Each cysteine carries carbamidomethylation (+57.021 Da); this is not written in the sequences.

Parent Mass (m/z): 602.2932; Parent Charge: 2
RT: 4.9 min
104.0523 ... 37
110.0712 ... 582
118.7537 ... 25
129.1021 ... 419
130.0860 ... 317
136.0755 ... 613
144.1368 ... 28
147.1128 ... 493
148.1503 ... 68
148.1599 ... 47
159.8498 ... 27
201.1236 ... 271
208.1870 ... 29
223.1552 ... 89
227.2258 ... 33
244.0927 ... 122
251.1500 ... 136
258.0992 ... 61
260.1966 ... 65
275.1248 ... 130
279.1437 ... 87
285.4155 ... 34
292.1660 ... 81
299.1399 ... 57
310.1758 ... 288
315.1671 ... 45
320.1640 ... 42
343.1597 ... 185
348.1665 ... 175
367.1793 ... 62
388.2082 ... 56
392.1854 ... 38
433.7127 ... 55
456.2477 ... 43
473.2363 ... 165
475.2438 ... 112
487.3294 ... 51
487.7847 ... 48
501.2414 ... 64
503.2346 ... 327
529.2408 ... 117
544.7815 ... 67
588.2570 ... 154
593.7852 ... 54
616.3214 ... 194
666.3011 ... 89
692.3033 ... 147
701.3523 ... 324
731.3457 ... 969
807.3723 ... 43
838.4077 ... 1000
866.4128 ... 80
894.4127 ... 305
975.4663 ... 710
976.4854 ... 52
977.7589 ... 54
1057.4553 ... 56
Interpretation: DIHHIDYYK
How sure: secure
Precursor error: -0.1 ppm | Explained intensity: 83% | Bonds covered: 8 of 8 | Order not shown by the fragments: none
Fragment annotation:
110.0712: immonium H
129.1021: y1-H2O
130.0860: y1-NH3
136.0755: immonium Y
147.1128: y1
201.1236: a2
223.1552: internal IH-CO
251.1500: internal IH
275.1248: internal HH
292.1660: y2-H2O
310.1758: y2
348.1665: b3-H2O
388.2082: internal IHH
473.2363: y3
475.2438: a4
503.2346: b4
529.2408: b8²⁺
544.7815: y8²⁺
588.2570: y4
593.7852: precursor-NH3²⁺
616.3214: b5
701.3523: y5
731.3457: b6
838.4077: y6
866.4128: a7
894.4127: b7
975.4663: y7
1057.4553: b8

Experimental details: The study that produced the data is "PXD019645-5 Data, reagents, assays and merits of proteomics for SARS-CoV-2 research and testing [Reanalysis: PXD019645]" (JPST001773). The protease here was trypsin. Data were collected on Orbitrap Fusion Lumos.